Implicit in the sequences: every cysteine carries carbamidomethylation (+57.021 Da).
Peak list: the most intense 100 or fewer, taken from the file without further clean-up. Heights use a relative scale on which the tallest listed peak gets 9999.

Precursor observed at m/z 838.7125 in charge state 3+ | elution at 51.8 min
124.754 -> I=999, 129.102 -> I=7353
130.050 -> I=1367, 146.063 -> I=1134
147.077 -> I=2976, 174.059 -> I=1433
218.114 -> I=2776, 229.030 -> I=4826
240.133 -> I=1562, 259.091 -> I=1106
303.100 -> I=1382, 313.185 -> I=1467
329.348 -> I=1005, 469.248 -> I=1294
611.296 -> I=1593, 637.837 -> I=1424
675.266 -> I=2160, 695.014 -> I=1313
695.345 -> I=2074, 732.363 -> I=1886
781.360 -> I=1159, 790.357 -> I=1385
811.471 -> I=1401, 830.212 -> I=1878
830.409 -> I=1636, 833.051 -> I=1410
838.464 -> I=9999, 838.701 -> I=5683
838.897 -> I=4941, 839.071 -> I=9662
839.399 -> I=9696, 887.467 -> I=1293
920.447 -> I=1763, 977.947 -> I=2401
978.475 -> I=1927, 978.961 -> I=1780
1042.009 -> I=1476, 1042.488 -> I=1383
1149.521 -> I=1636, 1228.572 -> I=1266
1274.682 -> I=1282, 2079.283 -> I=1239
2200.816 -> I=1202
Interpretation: [Acetyl]-MEEKDYSEADGLSERTTPSKAQ [fairly confident, 90%]
Mods: acetylation on the N-terminus | Elemental formula: C103H164N28O43S | Monoisotopic mass: 2513.1228 Da | Bond coverage: 9 of 21 | From protein: Band 4.1-like protein 1 (EPB41L1, Q9H4G0) | Protein positions: 63-84 | Taxon: Homo sapiens
Assigned peaks:
130.050	y1-NH3
146.063	a1
147.077	y1
174.059	b1
218.114	y2
303.100	b2
313.185	int(PSK)
637.837	y12^2
675.266	b5
695.345	y13^2
830.409	y16-NH3^2
833.051	precursor-NH3^3
920.447	y17^2
977.947	y18^2
1042.009	y19^2
1274.682	y12

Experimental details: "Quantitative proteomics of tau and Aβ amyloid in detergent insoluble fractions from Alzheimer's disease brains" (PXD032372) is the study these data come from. Sample species: Homo sapiens. Protease used: Lys-N. These are HCD spectra acquired on Orbitrap Eclipse.